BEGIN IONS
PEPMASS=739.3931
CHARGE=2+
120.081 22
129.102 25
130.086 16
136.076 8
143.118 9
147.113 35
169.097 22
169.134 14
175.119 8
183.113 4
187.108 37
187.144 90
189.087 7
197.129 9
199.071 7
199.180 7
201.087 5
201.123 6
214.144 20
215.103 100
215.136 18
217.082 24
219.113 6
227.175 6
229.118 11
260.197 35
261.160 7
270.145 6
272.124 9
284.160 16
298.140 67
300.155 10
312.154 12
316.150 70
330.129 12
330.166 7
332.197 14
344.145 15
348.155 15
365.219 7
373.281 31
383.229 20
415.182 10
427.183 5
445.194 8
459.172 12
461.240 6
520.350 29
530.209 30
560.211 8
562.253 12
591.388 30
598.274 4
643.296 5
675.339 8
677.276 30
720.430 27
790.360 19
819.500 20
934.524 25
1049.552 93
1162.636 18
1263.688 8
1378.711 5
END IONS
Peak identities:
147.11: y1 +K
260.20: y2 +L
373.28: y3 +L
520.35: y4 +F
591.39: y5 +A
720.43: y6 +E
819.50: y7 +V
934.52: y8 +D
1049.55: y9 +D
1162.64: y10 +I
1263.69: y11 +T
1378.71: y12 +D
215.10: b2 +VD
316.15: b3 +T
129.10: y1-H2O
130.09: y1-NH3
298.14: b3-H2O
187.11: a2
189.09: internal DT-CO
199.07: internal DT-H2O
199.18: internal LL-CO
201.09: internal EA
201.12: internal ID-CO
217.08: internal DT
219.11: internal AF
227.18: internal LL
229.12: internal ID
261.16: internal FL
300.16: internal VEA
312.15: internal DTI-H2O
330.13: internal DDV
330.17: internal DTI
332.20: internal AFL
344.15: internal IDD
348.16: internal EAF
415.18: internal DVEA
445.19: internal DTID
459.17: internal DDVE
461.24: internal EAFL
120.08: immonium F
Call: VDTIDDVEAFLLK, confident
Modified residues: none | Formula: C67H108N14O23 | Explained intensity: 70% | Bond coverage: 12 of 12 | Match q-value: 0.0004 | Protein match: Proton-coupled zinc antiporter SLC30A9, mitochondrial (LOC118263571, A0A2H1X1P8) | Residues: 534-546 | Protein's organism: Spodoptera frugiperda

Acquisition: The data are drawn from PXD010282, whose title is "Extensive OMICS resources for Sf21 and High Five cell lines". Species in the dataset: Spodoptera frugiperda and Trichoplusia ni. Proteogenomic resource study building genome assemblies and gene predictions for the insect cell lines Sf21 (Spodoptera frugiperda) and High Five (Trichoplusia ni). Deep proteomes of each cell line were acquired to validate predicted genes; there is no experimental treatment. Sample details: strain: Sf21; material: cells; extract: tryptic peptides, high pH reversed-phase prefractionated; method: MaxQuant Andromeda peak list, HCD FTMS. Digested with trypsin. Processing: isotope clusters collapsed and converted to charge 1; other peaks left as measured.